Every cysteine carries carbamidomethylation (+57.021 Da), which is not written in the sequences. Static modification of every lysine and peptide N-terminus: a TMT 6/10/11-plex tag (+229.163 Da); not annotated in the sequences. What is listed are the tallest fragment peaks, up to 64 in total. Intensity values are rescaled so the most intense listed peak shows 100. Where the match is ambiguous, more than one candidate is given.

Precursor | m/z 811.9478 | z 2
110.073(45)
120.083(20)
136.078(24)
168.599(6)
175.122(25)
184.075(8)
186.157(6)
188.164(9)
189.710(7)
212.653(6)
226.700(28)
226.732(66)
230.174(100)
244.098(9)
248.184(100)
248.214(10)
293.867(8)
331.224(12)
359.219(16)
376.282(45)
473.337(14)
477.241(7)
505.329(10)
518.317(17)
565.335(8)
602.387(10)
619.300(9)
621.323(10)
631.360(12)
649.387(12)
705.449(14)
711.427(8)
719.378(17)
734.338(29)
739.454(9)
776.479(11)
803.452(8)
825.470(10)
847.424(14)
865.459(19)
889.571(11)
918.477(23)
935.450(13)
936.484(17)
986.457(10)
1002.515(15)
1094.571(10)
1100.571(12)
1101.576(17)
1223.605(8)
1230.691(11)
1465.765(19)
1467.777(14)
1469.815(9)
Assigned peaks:
y1 +K	376.282
y2 +E	505.329
y4 +SL	705.449
y5 +A	776.479
y6 +I	889.571
b1 +E	359.219
b3 +ME	619.300
b4 +D	734.338
b5 +I	847.424
b6 +A	918.477
b8-H2O	1100.571
a1	331.224
parent-NH3^2	803.452
whole tag	230.174
Rank 1: EMEDIASLEK
Assignment confidence: confident
Modified residues: only the fixed ones
Formula: C64[13C]8H121N13[15N]2O24S
Calculated mass: 1621.8639 Da
Error: +10.6 ppm
Matched intensity: 32%
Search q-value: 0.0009
Observed mass: 1621.881 Da
Order taken from the database: M2-E3, S7-L8

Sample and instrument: The sample was sourced from Arabidopsis thaliana. Digestion enzyme: trypsin. Instrument: Q Exactive; fragmentation: HCD.